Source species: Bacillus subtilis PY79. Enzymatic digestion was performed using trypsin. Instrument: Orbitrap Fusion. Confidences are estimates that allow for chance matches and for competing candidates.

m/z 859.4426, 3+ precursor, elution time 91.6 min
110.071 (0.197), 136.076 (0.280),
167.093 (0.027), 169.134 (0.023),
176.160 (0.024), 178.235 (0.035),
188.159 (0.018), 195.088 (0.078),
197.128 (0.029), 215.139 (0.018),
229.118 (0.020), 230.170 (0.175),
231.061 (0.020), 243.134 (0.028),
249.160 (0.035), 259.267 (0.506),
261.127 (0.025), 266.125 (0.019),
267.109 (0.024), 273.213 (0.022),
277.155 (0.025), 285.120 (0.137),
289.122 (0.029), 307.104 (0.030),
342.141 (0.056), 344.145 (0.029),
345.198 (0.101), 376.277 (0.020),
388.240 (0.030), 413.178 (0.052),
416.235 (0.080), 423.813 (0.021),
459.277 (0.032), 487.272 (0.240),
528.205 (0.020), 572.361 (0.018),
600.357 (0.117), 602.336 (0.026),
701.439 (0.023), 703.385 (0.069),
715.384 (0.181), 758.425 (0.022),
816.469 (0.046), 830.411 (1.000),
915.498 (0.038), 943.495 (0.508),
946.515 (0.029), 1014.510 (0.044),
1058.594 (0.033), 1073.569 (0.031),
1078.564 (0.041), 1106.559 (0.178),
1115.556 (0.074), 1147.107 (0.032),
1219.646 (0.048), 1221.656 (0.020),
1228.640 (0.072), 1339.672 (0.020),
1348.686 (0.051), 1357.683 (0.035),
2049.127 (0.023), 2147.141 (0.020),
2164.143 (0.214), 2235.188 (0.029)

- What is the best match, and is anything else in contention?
  1. [TMT6plex]-DAALDDLYLELTK[TMT6plex]EDAGHE	99%

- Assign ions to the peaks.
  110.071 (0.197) H immonium, 136.076 (0.280) Y immonium,
167.093 (0.027) GH-CO internal, 169.134 (0.023) unknown,
176.160 (0.024) unknown, 178.235 (0.035) unknown,
188.159 (0.018) unknown, 195.088 (0.078) GH internal,
197.128 (0.029) LT-H2O internal, 215.139 (0.018) LT internal,
229.118 (0.020) LD internal, 230.170 (0.175) cleaved tag,
231.061 (0.020) DD internal, 243.134 (0.028) LE internal,
249.160 (0.035) LY-CO internal, 259.267 (0.506) unknown,
261.127 (0.025) unknown, 266.125 (0.019) AGH internal,
267.109 (0.024) y2-H2O, 273.213 (0.022) unknown,
277.155 (0.025) LY internal, 285.120 (0.137) y2,
289.122 (0.029) unknown, 307.104 (0.030) unknown,
342.141 (0.056) y3, 344.145 (0.029) LDD internal,
345.198 (0.101) b1, 376.277 (0.020) unknown,
388.240 (0.030) a2, 413.178 (0.052) y4,
416.235 (0.080) b2, 423.813 (0.021) unknown,
459.277 (0.032) a3, 487.272 (0.240) b3,
528.205 (0.020) y5, 572.361 (0.018) a4,
600.357 (0.117) b4, 602.336 (0.026) K[TMT6plex]ED internal,
701.439 (0.023) ELTK[TMT6plex] internal, 703.385 (0.069) TK[TMT6plex]ED internal,
715.384 (0.181) b5, 758.425 (0.022) unknown,
816.469 (0.046) unknown, 830.411 (1.000) b6,
915.498 (0.038) a7, 943.495 (0.508) b7,
946.515 (0.029) unknown, 1014.510 (0.044) y7,
1058.594 (0.033) unknown, 1073.569 (0.031) b15-H2O²⁺,
1078.564 (0.041) a8, 1106.559 (0.178) b8,
1115.556 (0.074) y8, 1147.107 (0.032) unknown,
1219.646 (0.048) b9, 1221.656 (0.020) unknown,
1228.640 (0.072) y9, 1339.672 (0.020) y10-H2O,
1348.686 (0.051) b10, 1357.683 (0.035) y10,
2049.127 (0.023) b14, 2147.141 (0.020) unknown,
2164.143 (0.214) b15, 2235.188 (0.029) b16

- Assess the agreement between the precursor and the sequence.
  The m/z calculates to 859.4426, so the error is 0.0 ppm.

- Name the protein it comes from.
  ABC-type transporter ATP-binding protein EcsA (ecsA, P55339), residues 229 to 247.